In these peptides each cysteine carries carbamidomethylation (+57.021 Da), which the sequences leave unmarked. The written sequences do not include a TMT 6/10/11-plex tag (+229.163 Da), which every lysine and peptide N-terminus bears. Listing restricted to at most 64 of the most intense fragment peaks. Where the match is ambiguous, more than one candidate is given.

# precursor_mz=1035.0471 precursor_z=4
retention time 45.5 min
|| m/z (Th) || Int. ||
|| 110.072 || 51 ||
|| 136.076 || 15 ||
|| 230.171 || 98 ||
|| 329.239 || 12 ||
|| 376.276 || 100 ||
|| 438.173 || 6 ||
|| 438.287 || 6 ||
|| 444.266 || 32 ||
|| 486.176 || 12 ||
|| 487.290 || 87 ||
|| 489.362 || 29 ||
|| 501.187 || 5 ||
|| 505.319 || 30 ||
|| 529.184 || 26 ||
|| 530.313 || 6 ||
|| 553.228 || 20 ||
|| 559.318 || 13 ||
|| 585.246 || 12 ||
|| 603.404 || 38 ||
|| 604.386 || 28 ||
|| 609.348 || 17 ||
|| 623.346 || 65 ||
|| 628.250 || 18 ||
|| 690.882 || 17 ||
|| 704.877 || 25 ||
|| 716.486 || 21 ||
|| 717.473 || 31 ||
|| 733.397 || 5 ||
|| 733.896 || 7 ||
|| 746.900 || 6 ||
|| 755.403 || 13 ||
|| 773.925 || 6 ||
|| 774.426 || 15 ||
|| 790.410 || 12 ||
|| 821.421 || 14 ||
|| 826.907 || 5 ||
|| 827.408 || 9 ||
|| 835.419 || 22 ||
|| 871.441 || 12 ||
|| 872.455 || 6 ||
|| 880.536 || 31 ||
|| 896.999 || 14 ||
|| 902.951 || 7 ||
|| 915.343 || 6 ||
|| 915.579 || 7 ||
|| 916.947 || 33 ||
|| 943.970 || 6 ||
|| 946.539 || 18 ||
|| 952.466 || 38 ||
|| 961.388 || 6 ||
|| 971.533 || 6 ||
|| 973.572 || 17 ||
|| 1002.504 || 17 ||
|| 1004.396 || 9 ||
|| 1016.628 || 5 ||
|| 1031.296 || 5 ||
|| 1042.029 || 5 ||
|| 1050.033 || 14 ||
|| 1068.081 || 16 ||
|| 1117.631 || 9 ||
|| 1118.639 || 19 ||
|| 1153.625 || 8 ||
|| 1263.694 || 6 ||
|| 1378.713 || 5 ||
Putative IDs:
1. VDKGDSGQYTCYAVNEVGKDSCTAQLNIK, very strong, 99%
Modified residues: only the fixed ones; Theoretical neutral mass: 4136.1330 Da; Mass error: +6.4 ppm; Cleavages seen: 21 of 28; Protein match: Titin (Ttn, A2ASS6); Organism: Mus musculus; Residues the ladder does not order: K3-D5, S6-G7, N15-E16, G18-K19, S21-C22, A24-Q25
Assigned peaks: 136.076 = imm(Y), 230.171 = tag ion, 329.239 = b1, 376.276 = y1, 444.266 = b2, 487.290 = b5^2, 489.362 = y2, 530.313 = internal DKG, 559.318 = b7^2, 603.404 = y3, 623.346 = b8^2, 704.877 = b9^2, 716.486 = y4, 755.403 = b10^2, 826.907 = b11-NH3^2, 827.408 = b11-NH3^2 M+1, 835.419 = b11^2, 896.999 = y12^2, 915.579 = y6, 916.947 = b12^2, 946.539 = y13^2, 952.466 = b13^2, 973.572 = b5, 1016.628 = y7, 1068.081 = y15^2, 1117.631 = b7, 1263.694 = y9, 1378.713 = y10

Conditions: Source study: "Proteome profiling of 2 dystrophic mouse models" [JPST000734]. Organism: Mus musculus. Recorded for this sample: strain: C57BL/6 background; material: tibialis anterior muscle; health: mixed: healthy and Duchenne muscular dystrophy models; time: 80 weeks of age; multiplexed genotypes: wild type, mdx, mdx52 (3 mice each); fraction: IEF fraction 57. The peptides come from proteins digested with trypsin. Fragmentation by HCD; spectra measured on Q Exactive.